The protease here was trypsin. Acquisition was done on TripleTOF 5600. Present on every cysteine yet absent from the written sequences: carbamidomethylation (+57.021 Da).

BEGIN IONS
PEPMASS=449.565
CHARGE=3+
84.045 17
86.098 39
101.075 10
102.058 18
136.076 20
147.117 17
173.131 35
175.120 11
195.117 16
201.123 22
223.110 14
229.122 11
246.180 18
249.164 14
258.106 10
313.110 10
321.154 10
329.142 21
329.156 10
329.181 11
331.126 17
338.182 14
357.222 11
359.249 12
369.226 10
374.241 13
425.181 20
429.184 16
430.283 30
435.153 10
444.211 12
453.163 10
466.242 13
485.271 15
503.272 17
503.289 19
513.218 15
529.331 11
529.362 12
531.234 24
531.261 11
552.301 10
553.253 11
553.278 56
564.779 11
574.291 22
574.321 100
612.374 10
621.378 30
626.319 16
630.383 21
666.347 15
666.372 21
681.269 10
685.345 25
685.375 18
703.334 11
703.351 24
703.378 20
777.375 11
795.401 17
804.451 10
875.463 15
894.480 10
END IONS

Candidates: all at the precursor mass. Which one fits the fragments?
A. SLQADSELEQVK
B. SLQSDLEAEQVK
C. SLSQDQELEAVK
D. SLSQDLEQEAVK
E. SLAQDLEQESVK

(B)
Matched ions (b and y): 5 for A, 9 for B, 4 for C, 6 for D and 2 for E.

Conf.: 0.99
Labelled peaks:
246.180: y2
374.241: y3
503.289: y4
574.321: y5
703.351: y6
466.242: y8(2+)
201.123: b2
329.181: b3
531.234: b5
485.271: y4-H2O
685.345: y6-H2O
564.779: y10-H2O(2+)
626.319: b6-H2O
173.131: a2
329.142: internal AEQ
331.126: internal QSD
444.211: internal LQSD
84.045: imm E-H2O
86.098: imm L/I